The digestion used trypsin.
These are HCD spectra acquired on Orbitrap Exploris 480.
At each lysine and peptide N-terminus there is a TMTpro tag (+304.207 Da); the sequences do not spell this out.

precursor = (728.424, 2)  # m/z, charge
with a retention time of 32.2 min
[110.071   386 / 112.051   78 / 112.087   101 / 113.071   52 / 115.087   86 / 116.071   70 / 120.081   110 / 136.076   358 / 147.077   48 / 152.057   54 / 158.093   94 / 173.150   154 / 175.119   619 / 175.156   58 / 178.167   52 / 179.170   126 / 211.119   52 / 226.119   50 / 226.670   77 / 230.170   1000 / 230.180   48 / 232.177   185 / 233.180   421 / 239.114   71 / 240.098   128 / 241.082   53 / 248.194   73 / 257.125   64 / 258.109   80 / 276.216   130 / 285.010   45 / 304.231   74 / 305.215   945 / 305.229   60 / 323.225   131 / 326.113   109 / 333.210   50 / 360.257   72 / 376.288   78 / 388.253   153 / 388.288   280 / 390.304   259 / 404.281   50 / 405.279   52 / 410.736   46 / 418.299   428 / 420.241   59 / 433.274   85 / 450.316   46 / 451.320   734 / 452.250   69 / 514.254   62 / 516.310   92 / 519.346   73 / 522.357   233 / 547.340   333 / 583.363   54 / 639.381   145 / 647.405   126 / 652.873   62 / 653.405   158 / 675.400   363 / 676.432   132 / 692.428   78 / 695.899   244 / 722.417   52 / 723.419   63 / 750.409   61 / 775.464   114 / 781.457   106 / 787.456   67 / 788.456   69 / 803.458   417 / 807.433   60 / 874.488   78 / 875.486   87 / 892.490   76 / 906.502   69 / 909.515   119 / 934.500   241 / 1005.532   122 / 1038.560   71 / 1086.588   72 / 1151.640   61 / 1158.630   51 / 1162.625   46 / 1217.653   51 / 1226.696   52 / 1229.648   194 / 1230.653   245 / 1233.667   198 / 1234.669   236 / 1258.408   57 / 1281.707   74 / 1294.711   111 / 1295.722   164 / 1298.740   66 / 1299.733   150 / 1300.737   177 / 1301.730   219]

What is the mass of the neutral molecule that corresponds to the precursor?
The value is 1454.833 Da, the product of (m/z − 1.00728) and 2.

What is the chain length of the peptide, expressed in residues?
Peptide length = 7 residues.

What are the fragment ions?
305.215 (whole tag), 390.304 (a_1), 418.299 (b_1), 451.320 (y_1), 519.346 (a_2), 522.357 (y_2), 547.340 (b_2), 647.405 (a_3), 675.400 (b_3), 775.464 (a_4), 781.457 (y_4), 803.458 (b_4), 892.490 (y_5-NH3), 906.502 (a_5), 909.515 (y_5), 934.500 (b_5), 1005.532 (b_6), 1038.560 (y_6)

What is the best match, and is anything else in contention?
LEQQMAK
Match confidence: 99%

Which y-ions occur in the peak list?
y1, y2, y4, y5 and y6.